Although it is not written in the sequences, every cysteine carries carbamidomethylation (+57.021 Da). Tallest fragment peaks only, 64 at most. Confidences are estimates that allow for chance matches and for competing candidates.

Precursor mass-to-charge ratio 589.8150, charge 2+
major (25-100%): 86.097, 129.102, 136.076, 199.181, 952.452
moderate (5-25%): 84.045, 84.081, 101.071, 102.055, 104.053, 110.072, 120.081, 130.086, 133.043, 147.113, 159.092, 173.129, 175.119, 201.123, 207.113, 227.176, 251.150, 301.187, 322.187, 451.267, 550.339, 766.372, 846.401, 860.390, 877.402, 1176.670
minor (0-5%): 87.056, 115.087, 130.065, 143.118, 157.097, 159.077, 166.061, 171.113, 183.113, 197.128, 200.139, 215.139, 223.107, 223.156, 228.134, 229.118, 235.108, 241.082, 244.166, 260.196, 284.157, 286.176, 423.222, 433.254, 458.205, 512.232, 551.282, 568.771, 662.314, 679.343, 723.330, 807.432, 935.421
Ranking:
  IIWSQGAFEK [almost certain, 99%]
Elemental formula: C56H83N13O15
Calculated monoisotopic mass: 1177.6132 Da
Cleavages seen: 6 of 9
From protein: Large ribosomal subunit protein uL4 C-terminal domain-containing protein (NEMVEDRAFT_v1g237610, A7SZ61)
Residues: 248-257
Observed mass: 1177.615 Da
Cleavage: one end was not made by the enzyme
Stretches of unproven order: G6-A7, F8-E9
Fragment ions: 84.045 [imm E-18], 84.081 [imm K-17], 86.097 [imm L/I], 101.071 [imm Q], 102.055 [imm E], 120.081 [imm F], 129.102 [y1-18], 130.086 [y1-17], 147.113 [y1], 159.092 [imm W], 199.181 [a2], 227.176 [b2], 423.222 [y3], 551.282 [y5], 662.314 [y6-17], 679.343 [y6], 766.372 [y7], 935.421 [y8-17], 952.452 [y8]

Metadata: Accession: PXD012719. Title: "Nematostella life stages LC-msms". The sample originates from Nematostella vectensis. Proteolysis: trypsin. Instrument for these spectra: Q Exactive. Fragments with a clear isotope pattern were recalculated as singly charged ions.